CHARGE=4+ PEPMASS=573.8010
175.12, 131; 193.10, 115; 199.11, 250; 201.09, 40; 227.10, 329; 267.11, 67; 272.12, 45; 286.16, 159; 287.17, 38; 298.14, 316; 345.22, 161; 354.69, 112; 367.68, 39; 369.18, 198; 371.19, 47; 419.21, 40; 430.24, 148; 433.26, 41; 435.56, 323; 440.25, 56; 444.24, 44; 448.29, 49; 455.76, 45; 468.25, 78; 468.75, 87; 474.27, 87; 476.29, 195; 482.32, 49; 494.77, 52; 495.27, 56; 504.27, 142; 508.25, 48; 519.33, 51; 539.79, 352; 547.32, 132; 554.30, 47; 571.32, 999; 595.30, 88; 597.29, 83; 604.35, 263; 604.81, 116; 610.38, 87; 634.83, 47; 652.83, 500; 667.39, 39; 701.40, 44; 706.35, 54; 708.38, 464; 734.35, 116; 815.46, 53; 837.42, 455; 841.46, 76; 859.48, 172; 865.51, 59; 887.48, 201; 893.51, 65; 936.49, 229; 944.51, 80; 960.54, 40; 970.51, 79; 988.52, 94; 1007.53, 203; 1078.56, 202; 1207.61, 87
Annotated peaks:
175.12: y1
193.10: a2
199.11: int. TP
201.09: int. EA
227.10: int. PE
267.11: int. EH
272.12: int. EAA
286.16: y5²⁺
298.14: int. PEA
345.22: y3
354.69: y6²⁺
369.18: int. PEAA
371.19: int. EAAV
419.21: y7²⁺
435.56: y12³⁺
444.24: b8²⁺
448.29: a4
468.25: int. PEAAV
468.75: y8²⁺
474.27: y4
476.29: b4
494.77: b9²⁺
495.27: y9-H2O²⁺
504.27: y9²⁺
519.33: a5
539.79: y10²⁺
547.32: b5
554.30: y5-NH3
571.32: y5
595.30: y11-H2O²⁺
597.29: int. PEAAVE
604.35: b6
652.83: y12²⁺
701.40: b7
708.38: y6
837.42: y7
859.48: a8
887.48: b8
936.49: y8
960.54: a9
970.51: b9-H2O
988.52: b9
1007.53: y9
1078.56: y10
1207.61: y11
Top hit: GYVK(me2)AGPWTPEAAVEHPEAVR
How sure: very likely
Close rivals: n/a
PTMs: dimethylation on K4 | Chemical formula: C105H158N28O30 | Mass error: +2.2 ppm | Explained intensity: 86% | Backbone bonds with an ion: 16 of 20 | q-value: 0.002 | Observed mass: 2291.175 Da | Stretches of unproven order: G1-K4, A19-V20

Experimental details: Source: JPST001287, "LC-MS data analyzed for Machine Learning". The sample derives from Mus musculus. Experimental condition: strain: C57BL/6; material: liver; health: healthy adult male; extract: tryptic and Lys-C peptides; mix: light and heavy dimethyl-labelled liver digest 1:1. The protease used was trypsin. For these measurements the instrument was Q Exactive.